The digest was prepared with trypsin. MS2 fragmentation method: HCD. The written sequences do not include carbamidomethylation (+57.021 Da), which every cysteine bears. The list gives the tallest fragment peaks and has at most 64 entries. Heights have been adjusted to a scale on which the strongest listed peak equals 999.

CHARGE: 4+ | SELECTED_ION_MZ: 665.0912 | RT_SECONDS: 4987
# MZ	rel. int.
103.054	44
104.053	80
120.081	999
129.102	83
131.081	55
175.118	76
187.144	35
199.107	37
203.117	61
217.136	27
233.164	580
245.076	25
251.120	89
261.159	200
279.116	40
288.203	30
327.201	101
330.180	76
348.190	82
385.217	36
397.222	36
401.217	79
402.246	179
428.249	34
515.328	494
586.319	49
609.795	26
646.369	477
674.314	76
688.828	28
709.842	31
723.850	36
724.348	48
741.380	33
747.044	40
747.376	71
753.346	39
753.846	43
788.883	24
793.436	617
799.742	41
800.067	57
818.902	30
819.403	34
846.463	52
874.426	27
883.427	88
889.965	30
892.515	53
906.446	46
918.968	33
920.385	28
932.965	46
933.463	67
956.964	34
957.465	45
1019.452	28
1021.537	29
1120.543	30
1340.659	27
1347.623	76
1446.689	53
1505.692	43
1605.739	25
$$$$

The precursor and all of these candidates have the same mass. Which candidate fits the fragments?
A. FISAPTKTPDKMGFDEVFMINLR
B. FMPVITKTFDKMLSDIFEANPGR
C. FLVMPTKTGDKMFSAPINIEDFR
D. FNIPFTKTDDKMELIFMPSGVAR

A
Matched ions (b and y): 20 for A, 2 for B, 3 for C and 2 for D.

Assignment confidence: high
Assignments:
- 104.05: M immonium
- 120.08: F immonium
- 175.12: y_1
- 199.11: internal PT
- 233.16: a_2
- 245.08: internal DE
- 251.12: internal FM-28
- 261.16: b_2
- 279.12: internal FM
- 288.20: y_2
- 327.20: internal PTK
- 330.18: b_3-18
- 348.19: b_3
- 385.22: y_3-17
- 397.22: y_6^2+
- 401.22: b_4-18
- 402.25: y_3
- 428.25: internal PTKT
- 515.33: y_4
- 646.37: y_5
- 747.04: y_19^3+
- 747.38: y_19^3+ M+1
- 793.44: y_6
- 799.74: y_21^3+
- 818.90: b_15^2+
- 819.40: b_15^2+ M+1
- 846.46: b_8
- 874.43: b_16-18^2+
- 883.43: b_16^2+
- 892.52: y_7
- 906.45: y_15^2+
- 932.97: b_17^2+
- 933.46: b_17^2+ M+1
- 956.96: y_16^2+
- 957.47: y_16^2+ M+1
- 1021.54: y_8
- 1340.66: y_11